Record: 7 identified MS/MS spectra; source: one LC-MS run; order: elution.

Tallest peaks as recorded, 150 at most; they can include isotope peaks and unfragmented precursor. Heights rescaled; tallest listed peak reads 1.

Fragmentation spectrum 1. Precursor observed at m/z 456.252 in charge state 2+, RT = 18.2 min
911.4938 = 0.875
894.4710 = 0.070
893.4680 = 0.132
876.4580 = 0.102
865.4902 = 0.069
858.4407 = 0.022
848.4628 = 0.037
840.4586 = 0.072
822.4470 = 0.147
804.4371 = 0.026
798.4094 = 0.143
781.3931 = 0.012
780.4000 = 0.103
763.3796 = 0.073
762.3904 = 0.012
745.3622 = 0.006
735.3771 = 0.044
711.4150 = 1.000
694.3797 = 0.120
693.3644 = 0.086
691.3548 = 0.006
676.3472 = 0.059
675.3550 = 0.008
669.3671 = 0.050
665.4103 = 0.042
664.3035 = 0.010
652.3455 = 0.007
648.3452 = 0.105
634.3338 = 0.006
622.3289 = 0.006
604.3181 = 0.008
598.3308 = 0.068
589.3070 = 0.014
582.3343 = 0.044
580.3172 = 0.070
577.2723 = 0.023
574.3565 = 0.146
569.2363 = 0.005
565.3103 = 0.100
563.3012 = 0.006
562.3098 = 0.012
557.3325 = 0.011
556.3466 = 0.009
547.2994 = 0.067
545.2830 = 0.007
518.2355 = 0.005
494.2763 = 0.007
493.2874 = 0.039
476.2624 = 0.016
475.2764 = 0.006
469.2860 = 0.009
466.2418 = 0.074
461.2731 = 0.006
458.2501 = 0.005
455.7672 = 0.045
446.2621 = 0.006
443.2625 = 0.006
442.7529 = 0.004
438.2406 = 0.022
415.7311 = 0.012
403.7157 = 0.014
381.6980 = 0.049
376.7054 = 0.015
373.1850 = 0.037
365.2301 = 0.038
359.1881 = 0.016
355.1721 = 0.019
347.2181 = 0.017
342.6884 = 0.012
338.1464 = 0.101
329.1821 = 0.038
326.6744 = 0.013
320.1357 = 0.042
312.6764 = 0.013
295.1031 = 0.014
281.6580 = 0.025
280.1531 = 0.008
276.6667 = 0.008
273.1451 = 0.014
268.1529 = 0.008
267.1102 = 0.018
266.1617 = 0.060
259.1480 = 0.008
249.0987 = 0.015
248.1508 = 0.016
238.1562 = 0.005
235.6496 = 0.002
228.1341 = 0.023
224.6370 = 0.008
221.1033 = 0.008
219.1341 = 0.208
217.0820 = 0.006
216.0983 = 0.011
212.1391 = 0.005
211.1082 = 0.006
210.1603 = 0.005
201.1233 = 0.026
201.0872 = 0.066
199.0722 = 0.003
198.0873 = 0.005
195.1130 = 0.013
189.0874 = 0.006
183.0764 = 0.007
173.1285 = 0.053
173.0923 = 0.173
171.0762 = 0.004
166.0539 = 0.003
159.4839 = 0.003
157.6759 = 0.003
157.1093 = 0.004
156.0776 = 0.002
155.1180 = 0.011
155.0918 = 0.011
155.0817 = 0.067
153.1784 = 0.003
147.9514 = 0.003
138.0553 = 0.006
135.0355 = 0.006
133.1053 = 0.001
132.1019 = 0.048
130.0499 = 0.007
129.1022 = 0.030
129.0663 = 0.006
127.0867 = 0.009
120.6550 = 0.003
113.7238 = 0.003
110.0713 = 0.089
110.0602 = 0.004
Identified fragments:
132.1019,y1
219.1341,y2
446.2621,y4
574.3565,y5
711.4150,y6
840.4586,y7
201.0872,b2
338.1464,b3
466.2418,b4
565.3103,b5
693.3644,b6
780.4000,b7
201.1233,y2-H2O
329.1821,y3-H2O
556.3466,y5-H2O
557.3325,y5-NH3
822.4470,y7-H2O
183.0764,b2-H2O
320.1357,b3-H2O
547.2994,b5-H2O
675.3550,b6-H2O
676.3472,b6-NH3
762.3904,b7-H2O
763.3796,b7-NH3
381.6980,b7-H2O 2+
173.0923,a2
911.4938,prec
198.0873,int QS-H2O
216.0983,int QS
228.1341,int VQ
249.0987,int EH-H2O
266.1617,int HK
267.1102,int EH
365.2301,int HKV
443.2625,int KVQS
493.2874,int HKVQ
494.2763,int EHKV
110.0713,immonium H
133.1053,y1 M+1
Rank 1: AEHKVQSL [0.99]
Modified residues: none; Source protein: Homeobox protein cut-like 1 (CUX1, P39880); Taxon: Homo sapiens; Order not shown by the fragments: none

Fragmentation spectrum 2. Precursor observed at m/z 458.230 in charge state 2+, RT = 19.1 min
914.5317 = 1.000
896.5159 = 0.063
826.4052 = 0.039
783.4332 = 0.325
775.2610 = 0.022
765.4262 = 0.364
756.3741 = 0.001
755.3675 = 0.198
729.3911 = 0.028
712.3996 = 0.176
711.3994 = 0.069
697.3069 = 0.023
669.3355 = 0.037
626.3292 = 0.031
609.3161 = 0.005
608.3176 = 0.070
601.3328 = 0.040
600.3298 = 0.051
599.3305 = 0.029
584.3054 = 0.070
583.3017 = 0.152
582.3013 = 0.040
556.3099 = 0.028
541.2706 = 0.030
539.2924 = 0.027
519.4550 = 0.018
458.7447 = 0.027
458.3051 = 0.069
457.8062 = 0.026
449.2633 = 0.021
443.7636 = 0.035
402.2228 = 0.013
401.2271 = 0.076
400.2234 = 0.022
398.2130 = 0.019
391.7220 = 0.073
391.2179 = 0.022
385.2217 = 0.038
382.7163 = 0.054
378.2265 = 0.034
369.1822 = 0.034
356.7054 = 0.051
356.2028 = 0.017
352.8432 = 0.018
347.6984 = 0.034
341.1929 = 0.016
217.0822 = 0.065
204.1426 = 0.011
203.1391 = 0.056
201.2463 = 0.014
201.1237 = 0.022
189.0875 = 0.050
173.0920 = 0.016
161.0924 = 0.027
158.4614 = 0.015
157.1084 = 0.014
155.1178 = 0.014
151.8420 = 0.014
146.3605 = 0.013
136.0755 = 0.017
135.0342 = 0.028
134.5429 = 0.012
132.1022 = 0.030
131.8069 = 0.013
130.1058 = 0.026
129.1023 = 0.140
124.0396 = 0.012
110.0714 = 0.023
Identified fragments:
161.0924,y2
385.2217,b3
539.2924,b5
626.3292,b6
755.3675,b7
826.4052,b8
608.3176,b6-H2O
369.1822,b7-H2O 2+
609.3161,b6-H2O M+1
756.3741,b7 M+1
Rank 1: REVPGSEAA [0.90]
Modified residues: none; Source protein: Trafficking protein particle complex subunit 12 (TRAPPC12, Q8WVT3); Taxon: Homo sapiens; Order not shown by the fragments: R1-V3, P4-G5

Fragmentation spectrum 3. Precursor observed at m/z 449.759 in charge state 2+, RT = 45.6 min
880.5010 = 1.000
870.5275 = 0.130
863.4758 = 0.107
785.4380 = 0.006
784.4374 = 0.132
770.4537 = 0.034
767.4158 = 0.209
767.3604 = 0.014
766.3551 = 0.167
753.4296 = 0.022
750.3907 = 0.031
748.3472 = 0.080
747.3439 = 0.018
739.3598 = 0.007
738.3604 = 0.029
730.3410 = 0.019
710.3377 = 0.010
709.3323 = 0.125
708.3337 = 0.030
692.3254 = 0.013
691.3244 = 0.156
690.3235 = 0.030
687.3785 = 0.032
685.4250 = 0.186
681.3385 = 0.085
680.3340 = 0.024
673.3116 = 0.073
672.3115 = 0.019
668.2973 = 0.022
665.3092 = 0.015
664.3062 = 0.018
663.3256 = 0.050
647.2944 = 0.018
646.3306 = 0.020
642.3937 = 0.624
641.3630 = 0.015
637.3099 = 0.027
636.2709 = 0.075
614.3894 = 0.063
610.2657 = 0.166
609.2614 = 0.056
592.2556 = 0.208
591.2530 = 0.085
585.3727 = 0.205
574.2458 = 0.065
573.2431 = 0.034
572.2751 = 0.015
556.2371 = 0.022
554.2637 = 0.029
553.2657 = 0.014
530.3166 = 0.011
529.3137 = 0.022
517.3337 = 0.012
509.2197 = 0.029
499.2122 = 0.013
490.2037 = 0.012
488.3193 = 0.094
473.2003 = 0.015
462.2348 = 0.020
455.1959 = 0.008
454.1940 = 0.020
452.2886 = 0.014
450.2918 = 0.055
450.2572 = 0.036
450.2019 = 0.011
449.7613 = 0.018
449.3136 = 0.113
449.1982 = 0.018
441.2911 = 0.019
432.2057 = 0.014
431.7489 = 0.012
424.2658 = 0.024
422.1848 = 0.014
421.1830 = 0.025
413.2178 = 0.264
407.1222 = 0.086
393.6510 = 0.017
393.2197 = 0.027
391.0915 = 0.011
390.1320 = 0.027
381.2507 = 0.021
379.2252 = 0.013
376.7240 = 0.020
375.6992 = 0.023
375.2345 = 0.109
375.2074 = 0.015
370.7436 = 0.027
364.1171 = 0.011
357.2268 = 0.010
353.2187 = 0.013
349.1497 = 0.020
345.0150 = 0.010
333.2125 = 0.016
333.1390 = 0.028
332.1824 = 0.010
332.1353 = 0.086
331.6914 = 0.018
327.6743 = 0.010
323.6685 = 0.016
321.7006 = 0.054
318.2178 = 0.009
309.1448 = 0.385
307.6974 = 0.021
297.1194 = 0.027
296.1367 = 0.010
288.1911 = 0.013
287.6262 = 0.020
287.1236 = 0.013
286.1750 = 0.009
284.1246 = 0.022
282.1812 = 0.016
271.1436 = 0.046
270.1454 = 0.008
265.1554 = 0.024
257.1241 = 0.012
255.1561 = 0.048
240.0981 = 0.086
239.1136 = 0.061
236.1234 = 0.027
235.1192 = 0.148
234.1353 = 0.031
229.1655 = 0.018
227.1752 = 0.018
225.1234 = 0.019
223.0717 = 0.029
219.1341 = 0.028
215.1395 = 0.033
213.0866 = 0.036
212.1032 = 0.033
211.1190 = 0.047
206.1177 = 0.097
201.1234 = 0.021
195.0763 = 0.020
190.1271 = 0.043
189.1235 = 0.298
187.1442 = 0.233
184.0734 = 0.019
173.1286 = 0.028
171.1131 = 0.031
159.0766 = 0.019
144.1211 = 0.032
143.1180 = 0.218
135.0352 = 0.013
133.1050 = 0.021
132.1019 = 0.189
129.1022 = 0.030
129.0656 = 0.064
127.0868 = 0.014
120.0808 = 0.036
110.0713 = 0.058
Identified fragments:
132.1019,y1
219.1341,y2
375.2345,y3
488.3193,y4
585.3727,y5
642.3937,y6
321.7006,y6 2+
770.4537,y7
257.1241,b2
767.4158,b7
201.1234,y2-H2O
357.2268,y3-H2O
753.4296,y7-NH3
376.7240,y7-H2O 2+
239.1136,b2-H2O
240.0981,b2-NH3
296.1367,b3-H2O
297.1194,b3-NH3
331.6914,b6-H2O 2+
332.1824,b6-NH3 2+
750.3907,b7-NH3
375.2074,b7-H2O 2+
375.6992,b7-NH3 2+
449.7613,prec 2+
424.2658,int GPLR
133.1050,y1 M+1
Rank 1: QQGPLRSI [0.99]
Modified residues: none; Source protein: Protein AF-9 (MLLT3, P42568); Taxon: Homo sapiens; Order not shown by the fragments: none

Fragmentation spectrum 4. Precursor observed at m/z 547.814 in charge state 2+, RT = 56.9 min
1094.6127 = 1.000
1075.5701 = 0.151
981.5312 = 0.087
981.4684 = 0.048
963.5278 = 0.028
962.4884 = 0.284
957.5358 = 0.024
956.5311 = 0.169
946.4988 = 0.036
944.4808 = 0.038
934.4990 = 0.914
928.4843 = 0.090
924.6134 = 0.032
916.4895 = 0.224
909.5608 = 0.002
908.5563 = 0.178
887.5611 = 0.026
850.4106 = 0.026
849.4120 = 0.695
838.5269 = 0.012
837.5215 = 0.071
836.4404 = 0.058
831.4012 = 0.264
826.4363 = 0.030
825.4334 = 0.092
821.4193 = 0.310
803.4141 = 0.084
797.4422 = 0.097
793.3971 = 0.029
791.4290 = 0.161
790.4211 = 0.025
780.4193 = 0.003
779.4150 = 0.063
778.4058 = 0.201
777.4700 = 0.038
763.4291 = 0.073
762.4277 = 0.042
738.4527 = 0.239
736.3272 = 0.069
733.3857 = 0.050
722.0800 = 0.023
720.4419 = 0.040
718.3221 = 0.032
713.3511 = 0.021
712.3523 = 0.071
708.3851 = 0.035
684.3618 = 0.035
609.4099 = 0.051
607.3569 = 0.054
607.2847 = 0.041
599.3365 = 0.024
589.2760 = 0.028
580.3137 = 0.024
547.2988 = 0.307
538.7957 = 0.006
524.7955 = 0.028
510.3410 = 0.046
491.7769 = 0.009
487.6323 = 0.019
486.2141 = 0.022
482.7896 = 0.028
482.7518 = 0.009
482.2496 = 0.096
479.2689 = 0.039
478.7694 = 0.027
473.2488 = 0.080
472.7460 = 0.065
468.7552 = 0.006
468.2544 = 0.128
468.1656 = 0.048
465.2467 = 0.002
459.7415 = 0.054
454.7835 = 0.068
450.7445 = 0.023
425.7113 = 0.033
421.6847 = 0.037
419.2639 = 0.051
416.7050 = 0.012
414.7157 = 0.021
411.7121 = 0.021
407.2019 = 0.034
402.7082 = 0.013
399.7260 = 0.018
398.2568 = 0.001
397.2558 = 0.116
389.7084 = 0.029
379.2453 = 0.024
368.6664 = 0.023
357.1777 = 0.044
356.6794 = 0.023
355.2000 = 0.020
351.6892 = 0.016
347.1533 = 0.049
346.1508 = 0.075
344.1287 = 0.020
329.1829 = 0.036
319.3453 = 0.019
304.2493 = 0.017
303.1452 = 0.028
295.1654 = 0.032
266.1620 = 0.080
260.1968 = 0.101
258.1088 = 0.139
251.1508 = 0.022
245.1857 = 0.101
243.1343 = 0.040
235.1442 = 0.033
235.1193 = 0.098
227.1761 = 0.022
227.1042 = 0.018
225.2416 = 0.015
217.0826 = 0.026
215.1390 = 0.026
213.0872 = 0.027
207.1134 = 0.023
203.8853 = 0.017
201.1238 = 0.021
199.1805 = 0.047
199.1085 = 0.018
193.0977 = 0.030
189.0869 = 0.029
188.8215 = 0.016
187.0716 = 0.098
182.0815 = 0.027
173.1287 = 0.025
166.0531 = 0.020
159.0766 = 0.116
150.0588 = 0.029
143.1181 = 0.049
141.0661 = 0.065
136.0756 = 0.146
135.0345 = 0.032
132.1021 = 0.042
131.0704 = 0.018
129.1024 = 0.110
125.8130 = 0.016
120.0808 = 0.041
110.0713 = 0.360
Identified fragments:
132.1021,y1
260.1968,y2
397.2558,y3
510.3410,y4
609.4099,y5
738.4527,y6
837.5215,y7
419.2639,y7 2+
908.5563,y8
454.7835,y8 2+
187.0716,b2
258.1088,b3
357.1777,b4
963.5278,b9
379.2453,y3-H2O
720.4419,y6-H2O
946.4988,b9-NH3
159.0766,a2
329.1829,a4
110.0713,immonium H
398.2568,y3 M+1
838.5269,y7 M+1
909.5608,y8 M+1
Rank 1: GEAVEVIHKL [0.99]
Modified residues: none; Order not shown by the fragments: G1-E2

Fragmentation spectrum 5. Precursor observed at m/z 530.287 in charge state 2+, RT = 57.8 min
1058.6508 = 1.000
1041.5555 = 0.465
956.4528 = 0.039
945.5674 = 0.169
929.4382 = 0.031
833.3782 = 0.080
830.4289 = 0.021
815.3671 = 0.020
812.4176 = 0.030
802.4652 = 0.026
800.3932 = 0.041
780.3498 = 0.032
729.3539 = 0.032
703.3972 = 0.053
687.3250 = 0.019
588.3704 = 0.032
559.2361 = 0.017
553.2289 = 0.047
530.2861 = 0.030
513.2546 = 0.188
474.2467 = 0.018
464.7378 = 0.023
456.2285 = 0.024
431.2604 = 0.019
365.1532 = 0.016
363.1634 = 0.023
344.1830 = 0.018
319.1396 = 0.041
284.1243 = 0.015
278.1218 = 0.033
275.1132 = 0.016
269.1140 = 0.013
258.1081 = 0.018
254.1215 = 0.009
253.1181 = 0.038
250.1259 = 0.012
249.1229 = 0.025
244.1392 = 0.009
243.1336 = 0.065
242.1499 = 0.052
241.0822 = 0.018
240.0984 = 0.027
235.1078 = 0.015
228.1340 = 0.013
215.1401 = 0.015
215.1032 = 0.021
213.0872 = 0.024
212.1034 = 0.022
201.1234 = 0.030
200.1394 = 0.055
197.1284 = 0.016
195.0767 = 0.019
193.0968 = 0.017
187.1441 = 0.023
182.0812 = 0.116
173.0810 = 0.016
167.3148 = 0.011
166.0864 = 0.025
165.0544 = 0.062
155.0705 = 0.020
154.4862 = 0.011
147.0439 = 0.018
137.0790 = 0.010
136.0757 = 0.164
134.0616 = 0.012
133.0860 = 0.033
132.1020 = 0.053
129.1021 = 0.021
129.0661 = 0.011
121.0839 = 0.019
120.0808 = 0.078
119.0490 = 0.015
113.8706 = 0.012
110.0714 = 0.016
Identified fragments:
132.1020,y1
588.3704,y5
703.3972,y6
802.4652,y7
258.1081,b2
559.2361,b5
687.3250,b6
464.7378,b8 2+
242.1499,y2-H2O
243.1336,y2-NH3
240.0984,b2-H2O
241.0822,b2-NH3
456.2285,b8-NH3 2+
530.2861,prec 2+
244.1392,y2-NH3 M+1
Rank 1: QEVDSKLQL [0.90]
Modified residues: none; Source protein: Extracellular sulfatase Sulf-1 (SULF1, Q8IWU6); Taxon: Homo sapiens; Order not shown by the fragments: Q1-E2, L7-Q8

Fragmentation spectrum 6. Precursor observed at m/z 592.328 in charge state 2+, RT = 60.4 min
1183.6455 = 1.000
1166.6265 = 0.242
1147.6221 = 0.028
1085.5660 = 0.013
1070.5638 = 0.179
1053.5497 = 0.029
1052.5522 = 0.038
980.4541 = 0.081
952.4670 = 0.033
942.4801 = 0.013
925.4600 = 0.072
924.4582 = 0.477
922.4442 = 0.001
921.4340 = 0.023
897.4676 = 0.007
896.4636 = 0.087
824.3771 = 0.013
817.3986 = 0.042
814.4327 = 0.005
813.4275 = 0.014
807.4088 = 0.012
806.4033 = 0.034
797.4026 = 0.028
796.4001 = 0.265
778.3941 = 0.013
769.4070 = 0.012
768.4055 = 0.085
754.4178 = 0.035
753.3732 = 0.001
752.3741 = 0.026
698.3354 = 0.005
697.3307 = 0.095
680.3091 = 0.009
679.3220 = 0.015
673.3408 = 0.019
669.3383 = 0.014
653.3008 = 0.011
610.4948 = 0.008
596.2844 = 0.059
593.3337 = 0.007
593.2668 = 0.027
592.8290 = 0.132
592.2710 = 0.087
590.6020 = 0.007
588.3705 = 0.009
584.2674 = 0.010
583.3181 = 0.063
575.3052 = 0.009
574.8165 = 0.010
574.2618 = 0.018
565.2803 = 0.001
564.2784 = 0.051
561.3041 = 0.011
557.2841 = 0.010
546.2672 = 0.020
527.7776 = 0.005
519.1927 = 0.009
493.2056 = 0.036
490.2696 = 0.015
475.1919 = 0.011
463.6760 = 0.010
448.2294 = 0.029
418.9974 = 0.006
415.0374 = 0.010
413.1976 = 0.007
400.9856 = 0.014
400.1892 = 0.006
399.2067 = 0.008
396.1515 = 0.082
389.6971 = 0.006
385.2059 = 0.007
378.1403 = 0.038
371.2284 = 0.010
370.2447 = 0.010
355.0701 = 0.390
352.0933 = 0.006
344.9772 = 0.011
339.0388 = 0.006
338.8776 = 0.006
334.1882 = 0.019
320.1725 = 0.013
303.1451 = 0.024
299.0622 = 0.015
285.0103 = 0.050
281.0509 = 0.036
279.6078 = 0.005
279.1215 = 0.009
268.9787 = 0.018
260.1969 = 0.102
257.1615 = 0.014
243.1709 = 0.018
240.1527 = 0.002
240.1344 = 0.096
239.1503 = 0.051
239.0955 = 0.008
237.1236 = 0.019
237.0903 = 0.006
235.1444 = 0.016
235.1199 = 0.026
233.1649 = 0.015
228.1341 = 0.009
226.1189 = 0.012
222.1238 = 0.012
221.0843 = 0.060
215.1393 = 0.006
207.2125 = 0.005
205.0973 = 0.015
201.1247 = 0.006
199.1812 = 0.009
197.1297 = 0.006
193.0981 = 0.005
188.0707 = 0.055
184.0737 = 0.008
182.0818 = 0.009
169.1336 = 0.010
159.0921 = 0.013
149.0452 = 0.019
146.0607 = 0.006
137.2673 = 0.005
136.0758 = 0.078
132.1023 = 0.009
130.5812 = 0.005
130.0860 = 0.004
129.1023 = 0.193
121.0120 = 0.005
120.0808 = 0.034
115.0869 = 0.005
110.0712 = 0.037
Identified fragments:
132.1023,y1
260.1969,y2
588.3705,y5
320.1725,b2
596.2844,b4
697.3307,b5
796.4001,b6
924.4582,b7
1052.5522,b8
243.1709,y2-NH3
370.2447,y3-H2O
371.2284,y3-NH3
303.1451,b2-NH3
679.3220,b5-H2O
680.3091,b5-NH3
778.3941,b6-H2O
389.6971,b6-H2O 2+
669.3383,a5
768.4055,a6
896.4636,a7
583.3181,prec-H2O 2+
1183.6455,prec
120.0808,immonium F
136.0758,immonium Y
698.3354,b5 M+1
769.4070,a6 M+1
797.4026,b6 M+1
897.4676,a7 M+1
925.4600,b7 M+1
1053.5497,b8 M+1
Rank 1: YRFETVQKL [0.99]
Modified residues: none; Source protein: Copine-1 (CPNE1, Q99829); Taxon: Homo sapiens; Order not shown by the fragments: Y1-R2, F3-E4

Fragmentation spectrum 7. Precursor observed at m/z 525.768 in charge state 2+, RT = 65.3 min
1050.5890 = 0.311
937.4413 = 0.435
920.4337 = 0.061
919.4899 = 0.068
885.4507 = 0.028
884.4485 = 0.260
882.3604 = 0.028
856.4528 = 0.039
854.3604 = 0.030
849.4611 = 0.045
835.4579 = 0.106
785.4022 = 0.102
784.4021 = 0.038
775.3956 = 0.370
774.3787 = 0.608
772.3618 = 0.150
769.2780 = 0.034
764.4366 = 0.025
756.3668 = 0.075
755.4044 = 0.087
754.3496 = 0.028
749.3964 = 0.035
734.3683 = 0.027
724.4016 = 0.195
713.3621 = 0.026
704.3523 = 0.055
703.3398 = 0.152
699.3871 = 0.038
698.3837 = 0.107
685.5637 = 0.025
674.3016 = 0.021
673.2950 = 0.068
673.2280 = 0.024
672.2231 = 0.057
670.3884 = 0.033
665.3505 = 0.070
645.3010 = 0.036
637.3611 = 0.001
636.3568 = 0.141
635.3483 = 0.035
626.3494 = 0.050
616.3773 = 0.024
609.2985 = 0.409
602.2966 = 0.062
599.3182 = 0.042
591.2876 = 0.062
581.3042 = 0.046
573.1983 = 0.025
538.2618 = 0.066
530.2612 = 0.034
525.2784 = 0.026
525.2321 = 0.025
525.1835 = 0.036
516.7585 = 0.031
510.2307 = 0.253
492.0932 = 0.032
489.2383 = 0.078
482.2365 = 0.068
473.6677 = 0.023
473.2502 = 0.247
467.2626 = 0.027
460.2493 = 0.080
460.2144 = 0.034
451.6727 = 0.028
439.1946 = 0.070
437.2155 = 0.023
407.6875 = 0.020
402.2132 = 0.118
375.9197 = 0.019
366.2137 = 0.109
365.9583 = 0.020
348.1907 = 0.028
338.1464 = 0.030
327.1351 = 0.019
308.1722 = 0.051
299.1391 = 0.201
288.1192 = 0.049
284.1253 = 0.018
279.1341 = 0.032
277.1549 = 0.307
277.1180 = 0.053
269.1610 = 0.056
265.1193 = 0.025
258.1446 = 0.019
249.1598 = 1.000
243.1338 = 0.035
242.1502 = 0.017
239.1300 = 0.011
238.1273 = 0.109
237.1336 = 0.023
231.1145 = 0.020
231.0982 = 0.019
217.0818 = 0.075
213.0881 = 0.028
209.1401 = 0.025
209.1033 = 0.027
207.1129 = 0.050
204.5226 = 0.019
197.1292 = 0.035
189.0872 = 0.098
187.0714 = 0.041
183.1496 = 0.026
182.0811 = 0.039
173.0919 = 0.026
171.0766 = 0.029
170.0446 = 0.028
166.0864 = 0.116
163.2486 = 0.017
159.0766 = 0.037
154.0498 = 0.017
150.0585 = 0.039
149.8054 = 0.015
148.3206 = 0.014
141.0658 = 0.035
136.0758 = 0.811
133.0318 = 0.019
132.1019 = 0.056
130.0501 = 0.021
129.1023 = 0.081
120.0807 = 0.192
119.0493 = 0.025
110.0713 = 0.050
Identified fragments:
166.0864,y1
402.2132,y3
473.2502,y4
602.2966,y5
703.3398,y6
774.3787,y7
937.4413,y8
277.1549,b2
348.1907,b3
756.3668,y7-H2O
460.2144,y8-H2O 2+
249.1598,a2
516.7585,prec-H2O 2+
173.0919,int AT
209.1033,int AH
209.1401,int HV-CO
213.0881,int TE-H2O
231.0982,int TE
237.1336,int HV
308.1722,int AHV
338.1464,int EAH
437.2155,int EAHV
439.1946,int TEAH
110.0713,immonium H
120.0807,immonium F
136.0758,immonium Y
Rank 1: IYATEAHVF [0.99]
Modified residues: none; Source protein: Nucleoporin NDC1 (NDC1, Q9BTX1); Taxon: Homo sapiens; Order not shown by the fragments: H7-V8

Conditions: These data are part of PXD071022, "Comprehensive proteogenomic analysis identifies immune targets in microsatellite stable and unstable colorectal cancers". The material is from Homo sapiens. The sample: material: primary tumor tissue (large intestine); clinical group: colorectal adenocarcinoma; extract: HLA class I peptides (W6/32 immunoprecipitation). The peptides went into the measurement without being digested by a protease. Instrument | Orbitrap Ascend.